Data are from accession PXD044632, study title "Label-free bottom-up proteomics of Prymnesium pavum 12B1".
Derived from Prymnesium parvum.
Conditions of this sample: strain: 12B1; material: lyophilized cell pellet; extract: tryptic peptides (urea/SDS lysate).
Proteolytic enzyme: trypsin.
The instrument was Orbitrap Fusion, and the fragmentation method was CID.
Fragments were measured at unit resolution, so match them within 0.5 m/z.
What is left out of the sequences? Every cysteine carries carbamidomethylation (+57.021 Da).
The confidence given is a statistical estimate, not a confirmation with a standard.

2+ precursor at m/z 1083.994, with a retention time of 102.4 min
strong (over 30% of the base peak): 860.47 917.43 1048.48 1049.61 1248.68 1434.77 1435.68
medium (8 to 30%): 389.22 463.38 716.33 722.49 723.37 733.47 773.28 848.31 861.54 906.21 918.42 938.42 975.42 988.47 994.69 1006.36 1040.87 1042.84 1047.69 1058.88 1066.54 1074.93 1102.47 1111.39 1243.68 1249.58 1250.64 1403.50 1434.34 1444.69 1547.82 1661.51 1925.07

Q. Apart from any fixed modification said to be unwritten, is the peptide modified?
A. Yes; oxidation on M2.

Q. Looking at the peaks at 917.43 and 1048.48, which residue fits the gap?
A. Subtraction gives 131.05, which matches the residue mass of methionine (M) (131.04).

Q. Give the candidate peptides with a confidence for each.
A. AM(+15.99)TDANLGESIMGGGLEDELK (high, 99%)

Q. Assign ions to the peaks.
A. y10 = 1048.48, y9 = 917.43, y10 isotope = 1049.61, y14 = 1434.77, y12 = 1248.68, y8 = 860.47, y19^2 = 975.42, y9 isotope = 918.42, y15 = 1547.82, b7-NH3 = 716.33, b8-NH3 = 773.28, b10 = 1006.36, y3 = 389.22, y12 isotope = 1249.58, b7 = 733.47, y8 isotope = 861.54, b15-H2O = 1403.50, prec-H2O^2 = 1074.93, b10-H2O = 988.47, b11-NH3 = 1102.47

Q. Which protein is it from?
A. Peptidase M16C associated domain-containing protein (AB1Y20_010073, A0AB34K3E1), residues 377 to 397.

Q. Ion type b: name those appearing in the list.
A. b7 and b10.

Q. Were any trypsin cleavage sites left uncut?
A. Zero missed sites.

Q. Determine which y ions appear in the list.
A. y3, y8, y9, y10, y12, y14, y15 and y19.